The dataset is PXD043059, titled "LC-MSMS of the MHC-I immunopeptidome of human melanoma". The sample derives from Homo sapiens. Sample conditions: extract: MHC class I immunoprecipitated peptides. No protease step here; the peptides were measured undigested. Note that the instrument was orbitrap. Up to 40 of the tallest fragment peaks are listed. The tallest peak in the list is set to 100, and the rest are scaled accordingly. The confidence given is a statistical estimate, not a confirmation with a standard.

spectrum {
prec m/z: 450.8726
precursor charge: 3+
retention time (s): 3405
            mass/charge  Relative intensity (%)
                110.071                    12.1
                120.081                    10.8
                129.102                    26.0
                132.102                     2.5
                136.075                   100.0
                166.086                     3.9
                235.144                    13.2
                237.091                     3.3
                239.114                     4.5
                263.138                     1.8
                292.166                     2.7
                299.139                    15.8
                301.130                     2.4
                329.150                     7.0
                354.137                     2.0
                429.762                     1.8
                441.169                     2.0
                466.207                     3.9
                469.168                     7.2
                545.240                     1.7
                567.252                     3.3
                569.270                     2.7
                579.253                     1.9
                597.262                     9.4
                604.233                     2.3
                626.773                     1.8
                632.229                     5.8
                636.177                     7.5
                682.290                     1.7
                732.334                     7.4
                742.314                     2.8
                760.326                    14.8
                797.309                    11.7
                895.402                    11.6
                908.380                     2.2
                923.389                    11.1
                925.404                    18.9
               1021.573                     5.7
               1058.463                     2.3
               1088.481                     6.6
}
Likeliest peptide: VYYKDDTHYF
P(correct): 0.99
Monoisotopic mass: 1349.5928 Da
Precursor mass error: +2.3 ppm
Bond coverage: 7 of 9
Precursor neutral mass: 1349.596 Da
Order not shown by the fragments: V1-Y2
Marked peaks:
- 166.086: y(1) +F
- 329.150: y(2) +Y
- 466.207: y(3) +H
- 567.252: y(4) +T
- 797.309: y(6) +DD
- 925.404: y(7) +K
- 263.138: b(2) +VY
- 908.380: y(7)-NH3
- 235.144: a(2)
- 239.114: TH internal
- 292.166: YK internal
- 301.130: HY internal
- 354.137: DTH internal
- 469.168: DDTH internal
- 110.071: immonium H
- 120.081: immonium F
- 136.075: immonium Y